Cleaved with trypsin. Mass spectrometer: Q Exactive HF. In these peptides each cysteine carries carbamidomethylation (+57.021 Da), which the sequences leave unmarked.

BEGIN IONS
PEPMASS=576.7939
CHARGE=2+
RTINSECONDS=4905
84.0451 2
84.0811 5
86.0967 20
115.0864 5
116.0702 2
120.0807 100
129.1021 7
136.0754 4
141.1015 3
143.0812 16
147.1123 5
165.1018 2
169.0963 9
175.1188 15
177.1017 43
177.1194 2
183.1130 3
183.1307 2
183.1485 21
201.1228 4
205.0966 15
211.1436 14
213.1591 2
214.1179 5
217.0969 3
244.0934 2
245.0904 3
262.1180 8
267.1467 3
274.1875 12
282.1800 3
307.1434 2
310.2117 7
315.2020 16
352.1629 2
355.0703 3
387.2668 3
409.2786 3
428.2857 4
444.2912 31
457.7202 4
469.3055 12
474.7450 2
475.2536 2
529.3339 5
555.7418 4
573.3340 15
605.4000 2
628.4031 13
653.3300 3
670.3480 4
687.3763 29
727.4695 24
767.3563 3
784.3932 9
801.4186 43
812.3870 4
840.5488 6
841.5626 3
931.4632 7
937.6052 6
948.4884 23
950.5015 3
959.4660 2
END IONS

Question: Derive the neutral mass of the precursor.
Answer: Computed: 1151.573 Da. Method: (m/z − 1.00728) × 2.

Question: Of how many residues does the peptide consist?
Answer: Residue count: 10.

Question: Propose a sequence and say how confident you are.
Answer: GFFNNEGIVR
Match probability: 0.99
Alternative assignments: -

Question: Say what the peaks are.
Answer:
175.1188: y1+ +R
274.1875: y2+ +V
387.2668: y3+ +I
444.2912: y4+ +G
573.3340: y5+ +E
687.3763: y6+ +N
801.4186: y7+ +N
948.4884: y8+ +F
474.7450: y8++
205.0966: b2+ +GF
352.1629: b3+ +F
670.3480: y6-NH3+
784.3932: y7-NH3+
931.4632: y8-NH3+
177.1017: a2+
213.1591: int(IV)
244.0934: int(NE)
262.1180: int(FN)
84.0451: imm E-H2O
86.0967: imm L/I
120.0807: imm F

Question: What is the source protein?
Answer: Uncharacterized protein (BATR1942_03655, A0ABM5LV06), residues 437 to 446.

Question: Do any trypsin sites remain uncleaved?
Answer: It has none.